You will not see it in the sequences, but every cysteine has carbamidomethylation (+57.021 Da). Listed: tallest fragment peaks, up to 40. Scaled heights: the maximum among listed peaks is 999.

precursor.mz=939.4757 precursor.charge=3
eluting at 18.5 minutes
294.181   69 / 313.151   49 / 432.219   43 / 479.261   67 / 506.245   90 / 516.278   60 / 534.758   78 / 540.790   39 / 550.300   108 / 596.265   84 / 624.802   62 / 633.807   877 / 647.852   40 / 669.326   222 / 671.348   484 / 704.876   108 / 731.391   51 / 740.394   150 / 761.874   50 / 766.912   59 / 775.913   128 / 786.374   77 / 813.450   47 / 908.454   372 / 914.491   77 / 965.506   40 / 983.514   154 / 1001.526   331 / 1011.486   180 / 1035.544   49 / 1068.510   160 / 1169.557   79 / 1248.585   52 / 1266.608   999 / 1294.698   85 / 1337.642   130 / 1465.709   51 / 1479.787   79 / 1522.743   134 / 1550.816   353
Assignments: [(432.219, "y3 +RQE"), (671.348, "y6 +PAA"), (786.374, "y7 +D"), (1011.486, "y9 +PQ"), (506.245, "y9 2+"), (1068.510, "y10 +G"), (534.758, "y10 2+"), (1169.557, "y11 +T"), (1266.608, "y12 +P"), (633.807, "y12 2+"), (1337.642, "y13 +A"), (669.326, "y13 2+"), (1465.709, "y15 +GA"), (908.454, "y19 2+"), (516.278, "b6"), (813.450, "b9 +PSL"), (914.491, "b10 +T"), (1001.526, "b11 +S"), (1294.698, "b14 +PPV"), (647.852, "b14 2+"), (704.876, "b16 2+ +GG"), (1479.787, "b17 +A"), (740.394, "b17 2+"), (1550.816, "b18 +A"), (775.913, "b18 2+"), (624.802, "y12-H2O 2+"), (313.151, "b4-H2O"), (983.514, "b11-H2O"), (540.790, "b12-H2O 2+"), (731.391, "b17-H2O 2+"), (766.912, "b18-H2O 2+"), (294.181, "internal PPV"), (479.261, "internal PPVGGA"), (596.265, "internal PTGPQD")]
Peptide call: ASTAGKPSLTSPPVGGAAPTGPQDPAARQE
Match confidence: 99%
Source protein: Uncharacterized protein (MXAN_7390, Q1CVS6) | Protein positions: 132-161 | Neutral mass: 2815.405 Da | Termini: one end was not made by the enzyme

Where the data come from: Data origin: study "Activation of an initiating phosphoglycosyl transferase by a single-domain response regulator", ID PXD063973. The sample analysed here came from Myxococcus xanthus DK 1622. Sample conditions: strain: DK1622 background; material: cells. Proteins were subjected to digestion with trypsin. Acquisition details: instrument Orbitrap Exploris 480, fragmentation HCD.